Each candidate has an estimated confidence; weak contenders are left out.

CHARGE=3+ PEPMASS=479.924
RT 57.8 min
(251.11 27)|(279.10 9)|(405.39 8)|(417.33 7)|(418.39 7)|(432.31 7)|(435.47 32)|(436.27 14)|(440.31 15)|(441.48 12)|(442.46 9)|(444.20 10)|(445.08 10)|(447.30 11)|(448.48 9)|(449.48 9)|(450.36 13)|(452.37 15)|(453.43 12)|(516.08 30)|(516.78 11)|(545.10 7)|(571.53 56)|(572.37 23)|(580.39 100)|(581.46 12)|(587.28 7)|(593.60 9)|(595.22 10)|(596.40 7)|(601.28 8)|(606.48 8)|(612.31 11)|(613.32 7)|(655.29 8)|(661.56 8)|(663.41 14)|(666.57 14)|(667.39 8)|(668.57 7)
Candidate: DYQDNK[+8.0142]ADVILK[+8.0142]
Certainty: 30%
Could also be: something unlisted [70%]
Peak identities: 251.11 a2+ or y2-NH3+ | 279.10 b2+ | 516.78 y9++ | 571.53 y10-H2O++ | 580.39 y10++ | 595.22 y5+ | 666.57 y6+ | 667.39 y6+ iso1

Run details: This one is from Homo sapiens. Sample details: strain: RPE-1; material: cell lysate; extract: GFP nanotrap immunoprecipitation; silac channels: GFP (light), GFP-SNX3 (medium), GFP-SNX12 (heavy). Digestion: trypsin. Precursors were fragmented using CID; instrument: LTQ Orbitrap Velos. MS2 resolution: low (0.5 m/z tolerance).